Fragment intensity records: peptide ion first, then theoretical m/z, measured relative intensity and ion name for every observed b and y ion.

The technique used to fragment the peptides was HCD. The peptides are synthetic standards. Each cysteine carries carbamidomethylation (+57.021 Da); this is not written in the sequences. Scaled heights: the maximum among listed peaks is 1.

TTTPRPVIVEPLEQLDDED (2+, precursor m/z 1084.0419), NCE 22
203.103|0.024 [b2] 263.087|0.029 [y2] 378.114|0.029 [y3] 493.141|0.084 [y4] 557.304|0.097 [b5] 596.340|0.013 [b11^2] 606.225|0.251 [y5] 717.404|0.086 [b13^2] 734.284|0.290 [y6] 753.425|0.138 [b7]
781.433|0.246 [b14^2] 837.975|0.321 [b15^2] 863.326|0.134 [y7] 866.509|0.175 [b8] 895.488|0.541 [b16^2] 932.470|0.584 [y16^2] 953.002|0.385 [b17^2] 965.578|0.416 [b9] 976.411|0.017 [y8] 982.994|0.486 [y17^2]
1017.523|0.674 [b18^2] 1033.518|0.026 [y18^2] 1073.463|0.801 [y9] 1094.620|1.000 [b10] 1191.673|0.016 [b11] 1202.506|0.215 [y10] 1301.574|0.076 [y11] 1304.757|0.164 [b12] 1414.658|0.036 [y12] 1433.800|0.217 [b13]
1561.858|0.127 [b14] 1674.943|0.040 [b15]

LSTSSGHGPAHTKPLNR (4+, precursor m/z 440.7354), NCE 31
175.119|0.171 [y1] 201.123|0.264 [b2] 250.153|0.128 [y4^2] 409.895|0.167 [y11^3] 457.913|0.222 [y13^3] 486.924|0.379 [y14^3] 499.299|1.000 [y4] 520.606|0.556 [y15^3] 545.809|0.494 [y10^2] 549.617|0.645 [y16^3]
614.339|0.182 [y11^2] 627.394|0.126 [y5] 642.850|0.199 [y12^2] 686.366|0.501 [y13^2] 728.441|0.182 [y6] 729.882|0.626 [y14^2] 780.406|0.123 [y15^2]

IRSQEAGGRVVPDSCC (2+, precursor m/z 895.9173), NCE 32
179.048|0.027 [y1] 270.192|0.041 [b2] 339.079|0.048 [y2] 478.257|0.039 [b9^2] 577.325|0.053 [b11^2] 614.326|0.049 [b5] 638.191|0.202 [y5] 683.365|1.000 [b13^2] 685.363|0.017 [b6] 806.897|0.047 [b15^2]
1106.472|0.030 [y10] 1177.509|0.061 [y11] 1306.551|0.023 [y12] 1521.642|0.049 [y14]